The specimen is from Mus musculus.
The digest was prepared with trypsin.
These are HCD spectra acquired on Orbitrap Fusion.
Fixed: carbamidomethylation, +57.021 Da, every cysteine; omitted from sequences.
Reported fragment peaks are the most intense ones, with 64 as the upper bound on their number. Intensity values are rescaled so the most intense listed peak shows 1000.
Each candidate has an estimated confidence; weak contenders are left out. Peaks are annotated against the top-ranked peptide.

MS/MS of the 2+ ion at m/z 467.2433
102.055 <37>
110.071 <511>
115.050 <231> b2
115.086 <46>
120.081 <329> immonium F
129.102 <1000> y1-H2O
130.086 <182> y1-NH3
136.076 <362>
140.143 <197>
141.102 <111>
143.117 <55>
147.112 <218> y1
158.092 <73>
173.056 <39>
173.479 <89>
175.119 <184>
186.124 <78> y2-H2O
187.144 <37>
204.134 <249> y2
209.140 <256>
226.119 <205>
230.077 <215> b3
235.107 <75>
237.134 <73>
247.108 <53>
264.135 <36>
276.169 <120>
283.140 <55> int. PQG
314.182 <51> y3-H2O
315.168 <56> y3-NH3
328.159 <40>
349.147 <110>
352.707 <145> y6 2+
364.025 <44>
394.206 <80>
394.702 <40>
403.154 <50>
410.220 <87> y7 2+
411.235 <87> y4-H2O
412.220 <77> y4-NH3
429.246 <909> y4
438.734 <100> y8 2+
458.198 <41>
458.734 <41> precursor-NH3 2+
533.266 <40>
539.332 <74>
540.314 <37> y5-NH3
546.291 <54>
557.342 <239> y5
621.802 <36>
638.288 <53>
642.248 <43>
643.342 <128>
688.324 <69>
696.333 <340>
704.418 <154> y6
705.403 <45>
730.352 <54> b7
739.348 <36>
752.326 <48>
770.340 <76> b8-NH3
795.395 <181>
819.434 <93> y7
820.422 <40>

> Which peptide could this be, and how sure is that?
GGDFKPQGK 99%

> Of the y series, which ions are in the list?
y1, y2, y4, y5, y6, y7 and y8.